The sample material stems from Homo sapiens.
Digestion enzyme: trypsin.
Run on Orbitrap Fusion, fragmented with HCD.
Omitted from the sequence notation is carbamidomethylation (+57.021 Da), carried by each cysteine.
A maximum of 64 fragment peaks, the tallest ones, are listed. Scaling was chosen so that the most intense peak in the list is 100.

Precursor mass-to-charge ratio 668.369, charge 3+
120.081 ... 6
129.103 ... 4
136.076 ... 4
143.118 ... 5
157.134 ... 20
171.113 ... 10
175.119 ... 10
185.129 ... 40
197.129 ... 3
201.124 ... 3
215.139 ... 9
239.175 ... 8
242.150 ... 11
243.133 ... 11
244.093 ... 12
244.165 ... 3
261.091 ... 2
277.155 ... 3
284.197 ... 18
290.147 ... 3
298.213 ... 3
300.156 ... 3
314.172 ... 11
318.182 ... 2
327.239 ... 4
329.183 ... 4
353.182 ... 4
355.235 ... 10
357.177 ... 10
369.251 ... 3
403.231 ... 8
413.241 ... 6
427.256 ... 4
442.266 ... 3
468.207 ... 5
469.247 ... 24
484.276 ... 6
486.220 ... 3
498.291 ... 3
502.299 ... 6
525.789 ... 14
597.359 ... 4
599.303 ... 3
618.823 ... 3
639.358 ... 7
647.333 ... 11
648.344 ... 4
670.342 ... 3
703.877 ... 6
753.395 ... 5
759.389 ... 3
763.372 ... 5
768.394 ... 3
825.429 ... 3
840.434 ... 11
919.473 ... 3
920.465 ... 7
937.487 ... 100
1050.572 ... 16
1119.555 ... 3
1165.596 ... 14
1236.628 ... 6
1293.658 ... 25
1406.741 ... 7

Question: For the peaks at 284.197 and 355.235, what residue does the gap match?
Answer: Gap of 71.038 observed, consistent with residue mass 71.037 for alanine (A).

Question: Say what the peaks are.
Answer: 143.118: internal AV-CO | 157.134: a2 | 171.113: internal AV | 175.119: y1 | 185.129: b2 | 215.139: internal LE-CO | 242.150: internal AVA | 243.133: internal LE | 244.093: internal GAD | 284.197: b3 | 290.147: y2 | 300.156: internal EIG | 314.172: internal ALE | 327.239: a4 | 355.235: b4 | 357.177: internal IGAD | 403.231: y3 | 413.241: internal VALE | 427.256: internal ALEI | 469.247: y8²⁺ | 502.299: y4 | 525.789: y9²⁺ | 597.359: b6 | 618.823: y11²⁺ | 639.358: y5 | 647.333: y12²⁺ | 648.344: internal PSNHVI | 703.877: y13²⁺ | 753.395: y6 | 759.389: y14-H2O²⁺ | 768.394: y14²⁺ | 840.434: y7 | 919.473: y8-H2O | 920.465: y8-NH3 | 937.487: y8 | 1050.572: y9 | 1165.596: y10 | 1236.628: y11 | 1293.658: y12 | 1406.741: y13

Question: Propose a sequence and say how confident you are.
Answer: IAVALEIGADLPSNHVIDR (high)